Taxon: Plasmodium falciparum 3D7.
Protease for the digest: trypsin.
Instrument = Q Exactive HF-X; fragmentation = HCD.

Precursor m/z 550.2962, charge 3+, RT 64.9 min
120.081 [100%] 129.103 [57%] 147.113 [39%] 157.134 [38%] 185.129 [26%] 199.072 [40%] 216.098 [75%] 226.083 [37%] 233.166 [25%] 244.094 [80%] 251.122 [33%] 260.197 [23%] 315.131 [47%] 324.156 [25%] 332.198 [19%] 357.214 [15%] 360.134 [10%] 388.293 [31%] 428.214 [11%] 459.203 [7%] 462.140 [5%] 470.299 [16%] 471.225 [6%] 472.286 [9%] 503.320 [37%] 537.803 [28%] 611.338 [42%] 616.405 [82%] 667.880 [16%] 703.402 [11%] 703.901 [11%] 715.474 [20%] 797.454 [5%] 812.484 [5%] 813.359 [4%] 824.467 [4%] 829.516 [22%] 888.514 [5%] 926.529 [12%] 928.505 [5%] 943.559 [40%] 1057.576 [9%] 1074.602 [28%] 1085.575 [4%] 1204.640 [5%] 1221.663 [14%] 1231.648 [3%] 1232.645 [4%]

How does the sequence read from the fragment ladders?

The neutral mass of the precursor (m/z 550.2962, 3+) is 1647.867 Da.

y ladder as read from the C-terminus, with water plus a proton (19.018) as the base:
y1 147.113: +128.095 = K
y2 260.197: +113.084 = L/I
y3 388.293: +128.096 = K
y4 503.320: +115.027 = D
y5 616.405: +113.085 = L/I
y6 715.474: +99.069 = V
y7 829.516: +114.042 = N
y8 943.559: +114.043 = N
y9 1074.602: +131.043 = M
y10 1221.663: +147.061 = F
From: last y ion; to: whole peptide (MH+); difference: 427.21 = residues not identified by this step

The b ions, taken from the N-terminus, build up from a proton (1.007):
b2 244.094: +243.087 = a gap (could be D + Q, or E + N, or G + W, in either order)
b3 315.131: +71.037 = A
b4 428.214: +113.083 = L/I

Combined: [gap 243.087]ALFMNNVLDKLK. These steps give only the mass of each gap. Mass does not tell L from I, so L stands for either.

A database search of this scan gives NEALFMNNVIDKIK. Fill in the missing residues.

243.087 = NE (calculated 243.086)
Peptide mass: 1647.865 Da (calculated).

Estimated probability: 0.99
Fragment matches: 147.113: y1; 260.197: y2; 388.293: y3; 503.320: y4; 616.405: y5; 715.474: y6; 829.516: y7; 943.559: y8; 472.286: y8++; 1074.602: y9; 537.803: y9++; 1221.663: y10; 611.338: y10++; 667.880: y11++; 703.402: y12++; 244.094: b2; 315.131: b3; 428.214: b4; 129.103: y1-H2O; 812.484: y7-NH3; 926.529: y8-NH3; 1057.576: y9-NH3; 1204.640: y10-NH3; 226.083: b2-H2O; 216.098: a2; 157.134: internal-AL-CO; 185.129: internal-AL; 332.198: internal-ALF; 357.214: internal-IDK; 360.134: internal-MNN; 459.203: internal-MNNV; 470.299: internal-IDKI; 120.081: imm F; 703.901: y12++ isotope